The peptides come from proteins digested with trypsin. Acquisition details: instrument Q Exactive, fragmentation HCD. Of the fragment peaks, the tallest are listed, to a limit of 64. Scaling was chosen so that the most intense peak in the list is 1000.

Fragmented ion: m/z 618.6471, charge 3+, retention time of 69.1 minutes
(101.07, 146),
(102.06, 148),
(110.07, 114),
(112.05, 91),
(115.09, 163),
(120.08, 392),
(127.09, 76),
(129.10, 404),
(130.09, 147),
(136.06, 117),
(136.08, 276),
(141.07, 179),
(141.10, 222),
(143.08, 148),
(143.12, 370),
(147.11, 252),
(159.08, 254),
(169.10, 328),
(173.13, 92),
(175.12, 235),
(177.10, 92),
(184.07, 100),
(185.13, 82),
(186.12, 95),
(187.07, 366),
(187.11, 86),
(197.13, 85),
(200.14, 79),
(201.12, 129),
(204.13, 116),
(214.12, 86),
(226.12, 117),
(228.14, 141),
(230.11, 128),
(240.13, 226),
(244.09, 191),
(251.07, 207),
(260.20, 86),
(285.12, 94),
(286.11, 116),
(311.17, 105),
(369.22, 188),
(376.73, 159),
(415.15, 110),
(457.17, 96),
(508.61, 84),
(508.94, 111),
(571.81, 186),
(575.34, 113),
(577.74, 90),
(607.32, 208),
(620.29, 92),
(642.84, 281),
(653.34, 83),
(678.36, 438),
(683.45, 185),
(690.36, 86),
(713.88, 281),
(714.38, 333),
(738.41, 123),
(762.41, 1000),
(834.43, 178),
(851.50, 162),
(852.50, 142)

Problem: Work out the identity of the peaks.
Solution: 101.07 is imm(Q); 120.08 is imm(F); 159.08 is a2; 175.12 is y1; 187.07 is b2; 214.12 is int(AAA); 240.13 is int(PAA); 244.09 is b3; 311.17 is int(PAAA); 369.22 is y3; 376.73 is y6^2+; 571.81 is y10^2+; 607.32 is y11^2+; 642.84 is y12^2+; 678.36 is y13^2+; 713.88 is y14^2+; 714.38 is y14^2+ 13C; 762.41 is y15^2+; 834.43 is y17^2+

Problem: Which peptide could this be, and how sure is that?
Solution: ADGSPAAAAGFADVQRPPR
Posterior probability: 0.99
Runners-up: -